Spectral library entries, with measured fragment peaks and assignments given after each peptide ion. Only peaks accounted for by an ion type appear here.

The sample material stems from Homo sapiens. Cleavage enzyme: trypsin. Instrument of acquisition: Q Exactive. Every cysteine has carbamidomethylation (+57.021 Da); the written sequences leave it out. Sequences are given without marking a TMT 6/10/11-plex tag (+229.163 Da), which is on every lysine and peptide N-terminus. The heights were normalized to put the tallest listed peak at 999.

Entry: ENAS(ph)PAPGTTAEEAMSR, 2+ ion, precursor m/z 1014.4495
613.313   999 (b4-H3PO4)
230.170   869 (tag ion)
473.255   652 (b2)
1149.518   546 (y11)
1317.608   537 (y13)
359.212   500 (b1)
781.402   475 (b6-H3PO4)
175.119   444 (y1)
464.227   383 (y4)
516.297   371 (a3)
544.292   348 (b3)
965.460   341 (prec-H3PO4(2+))
710.365   308 (b5-H3PO4)
331.217   296 (a1)
593.269   239 (y5)
445.260   181 (a2)
238.118   176 (int(PGT-H2O))
245.124   141 (y2-NH3)
158.092   118 (y1-NH3)
793.346   118 (y7)
557.255   109 (int(PGTTAE))
256.129   105 (int(PGT))
1299.598   104 (y13-H2O)
1220.554   101 (y12)
894.399   101 (y8)
262.151   93 (y2)
Confidence in the match: near certain, 99%

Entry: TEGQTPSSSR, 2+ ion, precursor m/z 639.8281
645.339   999 (b4)
746.387   987 (b5)
230.170   772 (tag ion)
819.397   721 (y8)
175.119   705 (y1)
617.347   560 (a4)
460.261   558 (b2)
533.269   557 (y5)
516.243   467 (y5-NH3)
718.395   371 (a5)
331.217   332 (b1)
303.223   296 (a1)
157.097   295 (int(PS-CO))
432.266   264 (a2)
517.282   230 (b3)
185.092   206 (int(PS))
186.087   191 (int(GQ))
112.086   186 (imm R-NH3)
Confidence in the match: near certain, 99%